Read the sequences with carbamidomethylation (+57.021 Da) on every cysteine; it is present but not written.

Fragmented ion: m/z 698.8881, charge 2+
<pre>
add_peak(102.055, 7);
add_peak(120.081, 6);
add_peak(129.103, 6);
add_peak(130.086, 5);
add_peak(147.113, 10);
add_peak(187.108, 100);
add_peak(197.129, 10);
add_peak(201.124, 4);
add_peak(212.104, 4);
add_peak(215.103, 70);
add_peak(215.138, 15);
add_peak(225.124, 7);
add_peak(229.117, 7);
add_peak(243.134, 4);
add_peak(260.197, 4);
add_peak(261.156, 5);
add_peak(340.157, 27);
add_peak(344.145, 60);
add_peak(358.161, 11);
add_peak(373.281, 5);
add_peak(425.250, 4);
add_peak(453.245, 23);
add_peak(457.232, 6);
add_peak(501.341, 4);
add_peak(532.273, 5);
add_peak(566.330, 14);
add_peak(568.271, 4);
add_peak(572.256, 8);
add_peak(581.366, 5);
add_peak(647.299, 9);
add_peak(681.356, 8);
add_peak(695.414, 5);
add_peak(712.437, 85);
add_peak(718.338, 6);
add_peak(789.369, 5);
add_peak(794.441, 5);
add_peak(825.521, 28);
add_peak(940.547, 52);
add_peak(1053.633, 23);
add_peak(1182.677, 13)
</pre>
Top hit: DVEIDLPNQLIK
Estimated confidence: confident, 99%
Mods: none
Molecular formula: C62H105N15O21
Theoretical neutral mass: 1395.7609 Da
Precursor error: +0.5 ppm
Explained intensity: 86%
Peak labels:
187.108 → a2
712.437 → y6
215.103 → b2
344.145 → b3
940.547 → y8
825.521 → y7
1053.633 → y9
453.245 → int(LPNQ)
215.138 → int(EI-CO)
566.330 → int(PNQLI)
1182.677 → y10
358.161 → int(EID)
147.113 → y1
572.256 → b5
229.117 → int(VE)
225.124 → int(EI-H2O)
102.055 → E immonium
457.232 → b4
129.103 → y1-H2O
373.281 → y3
130.086 → y1-NH3
695.414 → y6-NH3
260.197 → y2
243.134 → int(EI)
501.341 → y4
201.124 → int(VE-CO)
212.104 → int(PN)

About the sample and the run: The sample analysed here came from Verticillium dahliae JR2. Mycelia grown 2 days in simulated xylem medium in light; GFP-trap pull-down; chloroform-methanol extraction; trypsin digestion with RapiGest; StageTip cleanup; LC-MS/MS on Q Exactive HF (HCD); MaxQuant/Perseus label-free analysis. Conditions of this sample: strain: JR2; material: mycelium; medium: simulated xylem medium; time: 2 days; extract: GFP pull-down eluate. The protein sample was treated with trypsin for digestion. What were the spectra measured on? Q Exactive HF. Note that fragments of known charge are reported as if singly charged.